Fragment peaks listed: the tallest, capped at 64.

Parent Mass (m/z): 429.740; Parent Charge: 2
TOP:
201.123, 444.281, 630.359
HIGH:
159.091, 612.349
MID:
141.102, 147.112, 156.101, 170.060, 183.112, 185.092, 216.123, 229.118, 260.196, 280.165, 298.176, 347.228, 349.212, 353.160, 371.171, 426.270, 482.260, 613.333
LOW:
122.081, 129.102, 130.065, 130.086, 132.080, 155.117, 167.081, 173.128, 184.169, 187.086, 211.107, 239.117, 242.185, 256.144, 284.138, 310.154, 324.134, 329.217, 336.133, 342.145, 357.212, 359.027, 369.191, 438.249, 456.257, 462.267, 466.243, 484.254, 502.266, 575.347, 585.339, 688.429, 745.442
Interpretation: DIWPSIK
ID confidence: confident
Modifications: none
Intensity explained: 82%
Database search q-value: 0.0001
From protein: Aconitate hydratase A (acnA, P63433)
Organism: Staphylococcus aureus
Observed mass: 857.465 Da
Ions assigned:
  129.102 y1-H2O
  130.086 y1-NH3
  147.112 y1
  159.091 imm(W)
  167.081 int PS-H2O
  185.092 int PS
  201.123 a2
  211.107 b2-H2O
  229.118 b2
  242.185 y2-H2O
  256.144 int WP-CO
  260.196 y2
  280.165 int PSI-H2O
  284.138 int WP
  298.176 int PSI
  329.217 y3-H2O
  347.228 y3
  353.160 int WPS-H2O
  371.171 int WPS
  426.270 y4-H2O
  444.281 y4
  484.254 int IWPS
  612.349 y5-H2O
  613.333 y5-NH3
  630.359 y5

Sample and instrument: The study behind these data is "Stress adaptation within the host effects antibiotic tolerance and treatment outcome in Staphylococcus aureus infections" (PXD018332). Sample species: Staphylococcus aureus. Recorded for this sample: extract: insoluble protein fraction, trypsin digest. The proteins underwent trypsin digestion. Analysis was carried out on Q Exactive.